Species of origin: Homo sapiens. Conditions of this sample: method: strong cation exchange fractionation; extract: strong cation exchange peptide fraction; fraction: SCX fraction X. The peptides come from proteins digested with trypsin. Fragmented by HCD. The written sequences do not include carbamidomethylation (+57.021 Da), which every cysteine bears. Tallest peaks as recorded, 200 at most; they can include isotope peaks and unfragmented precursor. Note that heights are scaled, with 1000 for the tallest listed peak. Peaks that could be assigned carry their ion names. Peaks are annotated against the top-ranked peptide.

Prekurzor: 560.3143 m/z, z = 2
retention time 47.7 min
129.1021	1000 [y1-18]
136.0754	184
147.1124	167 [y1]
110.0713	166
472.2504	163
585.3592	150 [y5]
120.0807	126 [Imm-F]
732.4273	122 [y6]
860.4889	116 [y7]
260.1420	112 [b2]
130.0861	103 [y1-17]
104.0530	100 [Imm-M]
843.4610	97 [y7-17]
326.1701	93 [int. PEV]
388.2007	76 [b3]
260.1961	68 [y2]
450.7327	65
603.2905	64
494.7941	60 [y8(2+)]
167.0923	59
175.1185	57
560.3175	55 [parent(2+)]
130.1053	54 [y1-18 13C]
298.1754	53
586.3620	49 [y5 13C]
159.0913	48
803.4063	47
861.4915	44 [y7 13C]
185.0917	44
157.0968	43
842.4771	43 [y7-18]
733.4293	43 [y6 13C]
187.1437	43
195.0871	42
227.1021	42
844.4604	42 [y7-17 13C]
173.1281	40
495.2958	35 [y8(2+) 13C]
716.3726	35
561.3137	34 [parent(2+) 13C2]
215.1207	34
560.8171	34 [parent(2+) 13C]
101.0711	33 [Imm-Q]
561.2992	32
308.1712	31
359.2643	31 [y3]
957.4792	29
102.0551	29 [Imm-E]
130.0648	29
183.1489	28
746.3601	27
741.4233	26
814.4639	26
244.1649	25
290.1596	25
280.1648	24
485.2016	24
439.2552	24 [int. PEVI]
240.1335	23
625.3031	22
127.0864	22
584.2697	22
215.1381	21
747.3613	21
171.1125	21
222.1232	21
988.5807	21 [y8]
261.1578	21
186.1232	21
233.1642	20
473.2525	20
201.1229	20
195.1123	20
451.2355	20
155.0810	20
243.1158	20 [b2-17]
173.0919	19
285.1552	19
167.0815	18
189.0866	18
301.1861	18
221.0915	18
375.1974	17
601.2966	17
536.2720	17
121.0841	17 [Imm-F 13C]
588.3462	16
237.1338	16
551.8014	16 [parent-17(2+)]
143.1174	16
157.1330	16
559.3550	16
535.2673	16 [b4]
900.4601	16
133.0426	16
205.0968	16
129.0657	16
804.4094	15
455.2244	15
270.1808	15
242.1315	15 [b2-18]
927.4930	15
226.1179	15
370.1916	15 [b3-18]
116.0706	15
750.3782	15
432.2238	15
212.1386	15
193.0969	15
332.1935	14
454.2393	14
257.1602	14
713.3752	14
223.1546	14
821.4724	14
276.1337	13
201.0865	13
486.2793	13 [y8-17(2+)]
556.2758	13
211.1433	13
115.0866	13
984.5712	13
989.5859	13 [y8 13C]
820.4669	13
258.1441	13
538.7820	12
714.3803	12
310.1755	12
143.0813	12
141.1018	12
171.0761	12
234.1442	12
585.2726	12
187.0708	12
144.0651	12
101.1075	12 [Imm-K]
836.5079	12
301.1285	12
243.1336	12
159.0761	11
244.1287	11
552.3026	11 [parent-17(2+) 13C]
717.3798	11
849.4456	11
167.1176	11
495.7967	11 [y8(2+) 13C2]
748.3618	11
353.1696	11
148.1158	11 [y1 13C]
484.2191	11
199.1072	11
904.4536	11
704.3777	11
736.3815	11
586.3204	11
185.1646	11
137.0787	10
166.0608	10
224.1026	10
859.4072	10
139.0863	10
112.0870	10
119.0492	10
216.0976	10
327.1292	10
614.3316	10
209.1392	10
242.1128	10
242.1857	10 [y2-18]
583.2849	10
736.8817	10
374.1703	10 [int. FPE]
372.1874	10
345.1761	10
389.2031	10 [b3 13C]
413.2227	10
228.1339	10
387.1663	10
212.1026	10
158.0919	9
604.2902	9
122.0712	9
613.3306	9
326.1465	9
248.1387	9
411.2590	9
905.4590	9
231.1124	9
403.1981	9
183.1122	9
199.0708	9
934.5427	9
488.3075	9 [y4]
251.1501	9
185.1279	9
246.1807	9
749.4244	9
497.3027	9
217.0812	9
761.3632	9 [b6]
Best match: MKQFPEVIK, probability 0.99
Calculated mass: 1118.6158 Da
Error: -1.6 ppm
Cleavages seen: 8 of 8
From protein: Bromodomain adjacent to zinc finger domain protein 2A (BAZ2A, Q9UIF9)
Protein positions: 587-595
Protein's organism: Homo sapiens
Order taken from the database: none